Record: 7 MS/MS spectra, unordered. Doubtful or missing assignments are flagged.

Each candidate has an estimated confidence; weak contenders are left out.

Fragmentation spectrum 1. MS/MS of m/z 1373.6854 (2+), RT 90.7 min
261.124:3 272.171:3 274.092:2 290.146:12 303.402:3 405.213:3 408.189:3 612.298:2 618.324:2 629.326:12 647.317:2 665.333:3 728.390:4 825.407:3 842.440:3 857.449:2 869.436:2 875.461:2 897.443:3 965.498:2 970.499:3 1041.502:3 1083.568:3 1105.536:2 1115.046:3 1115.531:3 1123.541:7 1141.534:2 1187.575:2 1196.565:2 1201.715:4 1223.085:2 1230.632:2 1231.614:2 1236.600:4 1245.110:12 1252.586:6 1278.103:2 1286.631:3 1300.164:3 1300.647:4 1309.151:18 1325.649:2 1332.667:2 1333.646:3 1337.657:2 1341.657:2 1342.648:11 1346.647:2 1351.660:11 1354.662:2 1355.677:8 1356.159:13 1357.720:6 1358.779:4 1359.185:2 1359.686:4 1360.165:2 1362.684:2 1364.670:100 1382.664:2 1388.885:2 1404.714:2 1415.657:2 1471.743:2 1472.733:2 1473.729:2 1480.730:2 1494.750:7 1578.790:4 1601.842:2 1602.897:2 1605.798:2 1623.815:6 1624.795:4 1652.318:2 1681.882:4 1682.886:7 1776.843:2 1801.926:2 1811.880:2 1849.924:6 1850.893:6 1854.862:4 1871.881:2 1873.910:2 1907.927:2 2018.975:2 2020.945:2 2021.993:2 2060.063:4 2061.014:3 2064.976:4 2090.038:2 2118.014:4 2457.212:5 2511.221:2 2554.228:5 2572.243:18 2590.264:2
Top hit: EKPYFPIPEEYTFIQNVPLEDR, carrying a sodium ion in place of a proton (+21.982 Da) at an undetermined site
Chance of being right: 0.90
Organism: Homo sapiens
Interpreted peaks: PY internal at 261.124, y2 at 290.146, PYF internal at 408.189, y5-NH3 at 612.298, y5 at 629.326, b5-H2O at 647.317, b5 at 665.333, y6 at 728.390, y7-NH3 at 825.407, y7 at 842.440, b7-H2O at 857.449, b7 at 875.461, y8 at 970.499, y17++ at 1041.502, y9 at 1083.568, b9-H2O at 1105.536, y18++ at 1115.046, b9 at 1123.541, y19-H2O++ at 1187.575, y19++ at 1196.565, y10 at 1230.632, y20-NH3++ at 1236.600, y20++ at 1245.110, b10 at 1252.586, b21-NH3++ at 1278.103, b21++ at 1286.631, y21-H2O++ at 1300.164, y21-NH3++ at 1300.647, y21++ at 1309.151, prec-H2O++ at 1364.670, b11 at 1415.657, y12 at 1494.750, y13-H2O at 1605.798, y13 at 1623.815, b14 at 1776.843, y15-NH3 at 1854.862, y15 at 1871.881, b16 at 2018.975, y17-NH3 at 2064.976, a17 at 2090.038, b17 at 2118.014, b20 at 2457.212, b21-H2O at 2554.228, b21 at 2572.243

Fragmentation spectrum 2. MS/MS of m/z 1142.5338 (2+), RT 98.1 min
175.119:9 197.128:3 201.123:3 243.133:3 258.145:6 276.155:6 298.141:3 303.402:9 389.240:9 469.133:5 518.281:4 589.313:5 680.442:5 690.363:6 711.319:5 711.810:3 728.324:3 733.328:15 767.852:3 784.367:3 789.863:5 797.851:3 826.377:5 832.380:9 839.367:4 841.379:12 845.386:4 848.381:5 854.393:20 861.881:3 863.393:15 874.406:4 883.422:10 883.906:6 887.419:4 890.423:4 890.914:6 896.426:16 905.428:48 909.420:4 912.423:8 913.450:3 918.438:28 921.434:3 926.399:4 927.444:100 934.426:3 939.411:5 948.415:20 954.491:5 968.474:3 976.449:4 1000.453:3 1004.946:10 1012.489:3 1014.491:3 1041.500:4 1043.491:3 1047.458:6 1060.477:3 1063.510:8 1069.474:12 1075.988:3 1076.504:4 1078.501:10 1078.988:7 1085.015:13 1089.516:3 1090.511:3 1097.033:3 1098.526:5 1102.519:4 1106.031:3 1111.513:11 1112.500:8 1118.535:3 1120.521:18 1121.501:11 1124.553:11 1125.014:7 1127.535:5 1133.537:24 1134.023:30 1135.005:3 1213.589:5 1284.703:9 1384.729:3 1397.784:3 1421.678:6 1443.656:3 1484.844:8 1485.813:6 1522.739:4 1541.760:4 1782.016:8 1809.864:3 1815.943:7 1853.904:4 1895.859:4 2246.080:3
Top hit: no peptide assigned

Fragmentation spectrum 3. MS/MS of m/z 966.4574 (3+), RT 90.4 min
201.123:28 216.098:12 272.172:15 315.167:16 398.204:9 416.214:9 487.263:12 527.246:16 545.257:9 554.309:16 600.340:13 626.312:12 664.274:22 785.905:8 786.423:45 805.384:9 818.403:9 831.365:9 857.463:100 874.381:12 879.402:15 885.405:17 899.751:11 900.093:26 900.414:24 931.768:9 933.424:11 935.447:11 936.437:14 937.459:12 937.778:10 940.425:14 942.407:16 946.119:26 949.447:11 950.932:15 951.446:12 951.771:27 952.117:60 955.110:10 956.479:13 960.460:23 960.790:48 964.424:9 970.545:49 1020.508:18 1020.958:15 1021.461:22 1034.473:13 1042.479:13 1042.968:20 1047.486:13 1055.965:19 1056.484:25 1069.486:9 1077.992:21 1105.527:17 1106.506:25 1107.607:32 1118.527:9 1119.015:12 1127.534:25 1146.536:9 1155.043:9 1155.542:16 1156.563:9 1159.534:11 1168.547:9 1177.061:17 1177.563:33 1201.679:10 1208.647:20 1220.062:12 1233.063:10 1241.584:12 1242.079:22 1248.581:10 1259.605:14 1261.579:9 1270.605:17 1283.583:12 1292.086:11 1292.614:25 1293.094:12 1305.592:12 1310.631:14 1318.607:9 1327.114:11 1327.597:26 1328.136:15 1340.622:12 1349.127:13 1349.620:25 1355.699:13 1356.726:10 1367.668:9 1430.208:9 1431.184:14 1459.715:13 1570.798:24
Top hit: SINTEVVAC[Propionamide]SVDSQFTHLAWINTPR with a calcium ion in place of two protons (+37.947 Da) (unlocalised)
Chance of being right: 0.90
Organism: Homo sapiens
Interpreted peaks: b2 at 201.123, NT internal at 216.098, y2 at 272.172, b3 at 315.167, b4-H2O at 398.204, b4 at 416.214, y4 at 487.263, b5-H2O at 527.246, b5 at 545.257, y9++ at 554.309, y5 at 600.340, b6-H2O at 626.312, y13++ at 785.905, y6 at 786.423, y7 at 857.463, y23+++ at 899.751, y23+++ 13C at 900.093, prec-H2O+++ at 960.460, prec-NH3+++ at 960.790, b17++ at 964.424, y8 at 970.545, b18++ at 1020.958, b18++ 13C at 1021.461, y17++ at 1042.479, b19-H2O++ at 1047.486, b19++ at 1056.484, y18-NH3++ at 1069.486, y18++ at 1077.992, y9 at 1107.607, y19-H2O++ at 1118.527, y19-NH3++ at 1119.015, y19++ at 1127.534, b11-H2O at 1156.563, y20-NH3++ at 1168.547, y20++ at 1177.061, y20++ 13C at 1177.563, y10 at 1208.647, y21-NH3++ at 1233.063, y21++ at 1241.584, y21++ 13C at 1242.079, y22-NH3++ at 1283.583, y22++ at 1292.086, y23-NH3++ at 1340.622, y23++ at 1349.127, y23++ 13C at 1349.620, y11 at 1355.699, y13 at 1570.798

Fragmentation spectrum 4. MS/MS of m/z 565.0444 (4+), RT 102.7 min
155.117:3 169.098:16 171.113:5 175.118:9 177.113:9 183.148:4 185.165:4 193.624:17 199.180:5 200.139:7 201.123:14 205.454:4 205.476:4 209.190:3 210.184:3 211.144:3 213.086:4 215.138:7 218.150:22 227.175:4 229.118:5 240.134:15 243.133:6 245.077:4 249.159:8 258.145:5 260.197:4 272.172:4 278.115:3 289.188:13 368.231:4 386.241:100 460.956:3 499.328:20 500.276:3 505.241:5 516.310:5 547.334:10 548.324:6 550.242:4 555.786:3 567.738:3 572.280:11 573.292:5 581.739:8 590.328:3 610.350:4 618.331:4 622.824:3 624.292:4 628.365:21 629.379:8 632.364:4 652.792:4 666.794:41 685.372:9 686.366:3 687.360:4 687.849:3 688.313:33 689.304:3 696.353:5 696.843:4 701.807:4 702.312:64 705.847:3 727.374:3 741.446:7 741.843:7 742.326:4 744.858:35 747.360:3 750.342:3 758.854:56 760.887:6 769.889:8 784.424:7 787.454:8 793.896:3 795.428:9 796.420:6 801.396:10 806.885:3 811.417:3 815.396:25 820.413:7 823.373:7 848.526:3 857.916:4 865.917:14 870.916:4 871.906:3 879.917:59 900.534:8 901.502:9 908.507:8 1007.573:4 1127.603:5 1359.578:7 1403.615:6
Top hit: LYNNITFEELGALLEIPAAK and a potassium ion in place of a proton (+37.956 Da), position not fixed by the fragments
Chance of being right: 0.90
Organism: Homo sapiens
Interpreted peaks: y4++ at 193.624, y2-H2O at 200.139, y2-NH3 at 201.123, y2 at 218.150, PAA internal at 240.134, a2 at 249.159, y3 at 289.188, y4-H2O at 368.231, y4 at 386.241, y5 at 499.328, b4 at 505.241, a5 at 590.328, y6-H2O at 610.350, b5 at 618.331, y6 at 628.365, y13-H2O++ at 687.360, y13-NH3++ at 687.849, y13++ at 696.353, y7 at 741.446, y14-H2O++ at 760.887, y14++ at 769.889, y15-H2O++ at 811.417, y15++ at 820.413, b12 at 1403.615

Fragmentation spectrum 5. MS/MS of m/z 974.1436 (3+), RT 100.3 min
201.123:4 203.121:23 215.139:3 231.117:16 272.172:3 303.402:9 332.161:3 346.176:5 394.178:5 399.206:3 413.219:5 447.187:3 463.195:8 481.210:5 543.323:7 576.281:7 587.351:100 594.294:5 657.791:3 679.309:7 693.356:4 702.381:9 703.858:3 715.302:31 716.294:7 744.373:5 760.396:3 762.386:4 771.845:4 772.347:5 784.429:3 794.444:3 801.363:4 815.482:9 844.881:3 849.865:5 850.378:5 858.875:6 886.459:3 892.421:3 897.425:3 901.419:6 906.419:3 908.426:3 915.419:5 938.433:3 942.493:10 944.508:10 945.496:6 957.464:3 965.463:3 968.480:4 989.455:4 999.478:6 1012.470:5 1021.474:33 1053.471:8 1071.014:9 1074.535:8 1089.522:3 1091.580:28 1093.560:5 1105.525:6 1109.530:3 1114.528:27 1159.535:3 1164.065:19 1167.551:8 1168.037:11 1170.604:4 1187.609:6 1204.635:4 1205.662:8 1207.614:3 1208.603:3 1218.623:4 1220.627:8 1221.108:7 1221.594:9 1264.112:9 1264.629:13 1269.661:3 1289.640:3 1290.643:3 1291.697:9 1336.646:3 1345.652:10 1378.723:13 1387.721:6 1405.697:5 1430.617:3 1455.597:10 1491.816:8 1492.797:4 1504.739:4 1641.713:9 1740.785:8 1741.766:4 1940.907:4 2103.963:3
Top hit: MVYSLVSVPEGNDISSIFELDPTTLR plus a potassium ion in place of a proton (+37.956 Da), site not determined
Chance of being right: 0.90
Organism: Homo sapiens
Interpreted peaks: SL internal at 201.123, a2 at 203.121, TL internal at 215.139, b2 at 231.117, b3 at 394.178, b4-H2O at 463.195, b4 at 481.210, b5-H2O at 576.281, y5 at 587.351, b5 at 594.294, b6 at 693.356, y6 at 702.381, b7-H2O at 762.386, y8 at 944.508, prec-NH3+++ at 968.480, y18-H2O++ at 1012.470, y18++ at 1021.474, y19++ at 1071.014, y9-NH3 at 1074.535, y9 at 1091.580, y20-H2O++ at 1105.525, y20++ at 1114.528, y21++ at 1164.065, y10-NH3 at 1187.609, y10 at 1204.635, y22++ at 1220.627, y23++ at 1264.112, y11 at 1291.697, y24-H2O++ at 1336.646, y24++ at 1345.652, y12 at 1378.723, y13 at 1491.816

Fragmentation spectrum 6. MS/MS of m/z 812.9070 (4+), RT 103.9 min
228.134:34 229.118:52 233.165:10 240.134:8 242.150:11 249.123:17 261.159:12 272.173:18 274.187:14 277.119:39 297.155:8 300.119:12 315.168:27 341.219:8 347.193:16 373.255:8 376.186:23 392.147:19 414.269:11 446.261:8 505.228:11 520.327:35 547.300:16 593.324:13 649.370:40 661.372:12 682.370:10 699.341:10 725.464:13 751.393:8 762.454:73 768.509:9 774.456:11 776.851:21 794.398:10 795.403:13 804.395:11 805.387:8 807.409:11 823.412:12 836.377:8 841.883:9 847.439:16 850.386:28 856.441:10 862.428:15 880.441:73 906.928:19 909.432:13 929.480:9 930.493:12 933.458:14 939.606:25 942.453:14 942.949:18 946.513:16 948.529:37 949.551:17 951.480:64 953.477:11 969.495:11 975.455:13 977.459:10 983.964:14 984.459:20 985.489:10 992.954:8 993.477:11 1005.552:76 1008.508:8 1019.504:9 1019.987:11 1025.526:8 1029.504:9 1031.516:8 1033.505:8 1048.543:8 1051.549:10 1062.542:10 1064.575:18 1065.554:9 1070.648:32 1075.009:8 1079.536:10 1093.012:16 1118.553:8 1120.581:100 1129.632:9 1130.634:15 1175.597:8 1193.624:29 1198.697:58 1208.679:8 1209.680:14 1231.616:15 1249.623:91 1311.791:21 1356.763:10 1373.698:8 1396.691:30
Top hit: LNLQSVTEQSSLDDFLATAELAGTEFVAEK and a sodium ion in place of a proton (+21.982 Da), position not fixed by the fragments
Chance of being right: 0.40
Interpreted peaks: b2 at 228.134, b3 at 341.219, y3 at 347.193, y4 at 446.261, y5 at 593.324, y7 at 823.412, y8-H2O at 862.428, y8 at 880.441, y9-H2O at 933.458, y9 at 951.480, y19++ at 1031.516, y10 at 1064.575, y20++ at 1075.009, y21++ at 1118.553, y11-H2O at 1175.597, y11 at 1193.624

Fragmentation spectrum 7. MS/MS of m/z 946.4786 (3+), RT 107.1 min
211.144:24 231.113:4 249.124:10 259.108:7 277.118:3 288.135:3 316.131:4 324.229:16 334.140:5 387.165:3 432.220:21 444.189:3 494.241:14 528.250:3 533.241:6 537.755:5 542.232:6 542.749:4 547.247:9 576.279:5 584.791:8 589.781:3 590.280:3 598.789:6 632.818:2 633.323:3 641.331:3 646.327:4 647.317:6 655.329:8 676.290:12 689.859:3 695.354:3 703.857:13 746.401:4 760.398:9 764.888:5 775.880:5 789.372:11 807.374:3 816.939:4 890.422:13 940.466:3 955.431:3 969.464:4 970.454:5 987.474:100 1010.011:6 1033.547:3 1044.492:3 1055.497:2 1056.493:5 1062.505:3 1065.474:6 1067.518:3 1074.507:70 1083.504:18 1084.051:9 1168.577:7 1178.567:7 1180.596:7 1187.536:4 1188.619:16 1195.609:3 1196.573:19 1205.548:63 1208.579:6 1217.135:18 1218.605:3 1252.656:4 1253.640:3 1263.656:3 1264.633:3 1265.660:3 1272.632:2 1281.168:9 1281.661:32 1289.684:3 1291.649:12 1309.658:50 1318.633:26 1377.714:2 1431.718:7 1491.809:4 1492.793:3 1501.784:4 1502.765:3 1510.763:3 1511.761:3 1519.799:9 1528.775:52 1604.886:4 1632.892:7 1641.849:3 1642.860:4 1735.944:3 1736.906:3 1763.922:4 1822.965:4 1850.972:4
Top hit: unidentified

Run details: Source organism: Homo sapiens. The sample: material: anti-Flag immunoprecipitate from whole-cell lysate; extract: Flag affinity pull-down, SDS-PAGE gel bands. The proteins underwent trypsin digestion. Instrument: Q Exactive HF, HCD.